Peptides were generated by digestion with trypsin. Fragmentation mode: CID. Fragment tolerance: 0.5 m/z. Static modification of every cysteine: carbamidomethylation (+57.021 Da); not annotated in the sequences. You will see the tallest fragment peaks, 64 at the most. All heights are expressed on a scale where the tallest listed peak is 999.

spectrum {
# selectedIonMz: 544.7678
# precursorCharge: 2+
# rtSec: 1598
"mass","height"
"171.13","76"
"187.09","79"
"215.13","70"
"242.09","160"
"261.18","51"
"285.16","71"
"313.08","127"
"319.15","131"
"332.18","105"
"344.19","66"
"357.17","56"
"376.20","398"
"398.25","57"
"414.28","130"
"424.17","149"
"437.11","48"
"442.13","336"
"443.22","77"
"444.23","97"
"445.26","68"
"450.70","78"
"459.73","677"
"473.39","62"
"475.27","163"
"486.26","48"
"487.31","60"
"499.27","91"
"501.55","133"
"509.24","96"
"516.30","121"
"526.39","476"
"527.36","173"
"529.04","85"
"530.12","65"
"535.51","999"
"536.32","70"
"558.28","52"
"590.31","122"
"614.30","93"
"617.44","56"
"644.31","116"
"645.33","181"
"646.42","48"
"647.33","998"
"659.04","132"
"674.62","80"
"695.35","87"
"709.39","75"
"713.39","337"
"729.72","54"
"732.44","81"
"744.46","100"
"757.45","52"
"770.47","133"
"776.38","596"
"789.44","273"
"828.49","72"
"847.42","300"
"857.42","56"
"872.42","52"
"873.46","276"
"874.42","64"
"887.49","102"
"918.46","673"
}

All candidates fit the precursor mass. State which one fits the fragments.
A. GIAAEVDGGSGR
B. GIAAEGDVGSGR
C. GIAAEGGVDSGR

Choice B (GIAAEGDVGSGR). A count of matched b and y ions gives 16 for A, 20 for B and 16 for C.

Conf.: very high, 99%
Peak annotations:
m/z 319.15: y(3)
m/z 376.20: y(4)
m/z 475.27: y(5)
m/z 590.31: y(6)
m/z 647.33: y(7)
m/z 776.38: y(8)
m/z 847.42: y(9)
m/z 918.46: y(10)
m/z 459.73: y(10)++
m/z 516.30: y(11)++
m/z 171.13: b(2)
m/z 242.09: b(3)
m/z 313.08: b(4)
m/z 442.13: b(5)
m/z 499.27: b(6)
m/z 614.30: b(7)
m/z 713.39: b(8)
m/z 770.47: b(9)
m/z 857.42: b(10)
m/z 215.13: y(2)-NH3
m/z 695.35: b(8)-H2O
m/z 285.16: a(4)
m/z 414.28: a(5)
m/z 424.17: b(5)-H2O or y(9)++
m/z 535.51: parent-H2O++
m/z 443.22: b(5) 13C